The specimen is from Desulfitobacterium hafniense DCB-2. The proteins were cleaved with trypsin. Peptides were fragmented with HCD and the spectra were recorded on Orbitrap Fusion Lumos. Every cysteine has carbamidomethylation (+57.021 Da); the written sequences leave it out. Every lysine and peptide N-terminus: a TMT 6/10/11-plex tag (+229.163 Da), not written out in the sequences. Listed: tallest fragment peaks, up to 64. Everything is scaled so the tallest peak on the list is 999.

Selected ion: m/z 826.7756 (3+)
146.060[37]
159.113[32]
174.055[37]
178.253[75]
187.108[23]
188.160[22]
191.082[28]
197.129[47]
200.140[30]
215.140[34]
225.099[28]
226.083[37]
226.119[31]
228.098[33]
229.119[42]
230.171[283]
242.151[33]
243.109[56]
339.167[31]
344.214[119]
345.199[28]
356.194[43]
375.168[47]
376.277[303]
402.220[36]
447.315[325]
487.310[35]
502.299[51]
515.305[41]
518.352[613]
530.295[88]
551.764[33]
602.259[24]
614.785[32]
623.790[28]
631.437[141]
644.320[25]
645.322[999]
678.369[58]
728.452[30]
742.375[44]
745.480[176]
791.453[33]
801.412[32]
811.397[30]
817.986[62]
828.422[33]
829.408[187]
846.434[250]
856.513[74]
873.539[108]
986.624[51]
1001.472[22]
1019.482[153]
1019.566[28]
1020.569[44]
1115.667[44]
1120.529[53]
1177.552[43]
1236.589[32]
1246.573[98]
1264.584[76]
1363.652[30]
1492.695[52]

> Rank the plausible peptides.
  NWDPSW[Trp->Kynurenin]TGSVEIQNIAAK - very likely

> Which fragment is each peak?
[(376.28, "y1 +K"), (447.32, "y2 +A"), (518.35, "y3 +A"), (631.44, "y4 +I"), (745.48, "y5 +N"), (873.54, "y6 +Q"), (986.62, "y7 +I"), (1115.67, "y8 +E"), (344.21, "b1 +N"), (530.30, "b2 +W"), (645.32, "b3 +D"), (742.38, "b4 +P"), (829.41, "b5 +S"), (1019.48, "b6 +W[Trp->Kynurenin]"), (1120.53, "b7 +T"), (1177.55, "b8 +G"), (1264.58, "b9 +S"), (1363.65, "b10 +V"), (1492.70, "b11 +E"), (728.45, "y5-NH3"), (856.51, "y6-NH3"), (811.40, "b5-H2O"), (1001.47, "b6-H2O"), (1246.57, "b9-H2O"), (502.30, "a2"), (801.41, "a5"), (1236.59, "a9"), (159.11, "internal-SV-CO"), (187.11, "internal-SV"), (229.12, "internal-VE"), (242.15, "internal-IQ"), (243.11, "internal-QN"), (356.19, "internal-IQN"), (375.17, "internal-PSW[Trp->Kynurenin]"), (230.17, "cleaved tag")]

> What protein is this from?
L-lactate permease (Dhaf_3390, B8G2Q8), residues 299 to 316.

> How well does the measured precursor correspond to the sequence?
The theoretical value, m/z 826.7725, yields a relative error of +3.8 ppm.

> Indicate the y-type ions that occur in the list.
y1, y2, y3, y4, y5, y6, y7 and y8.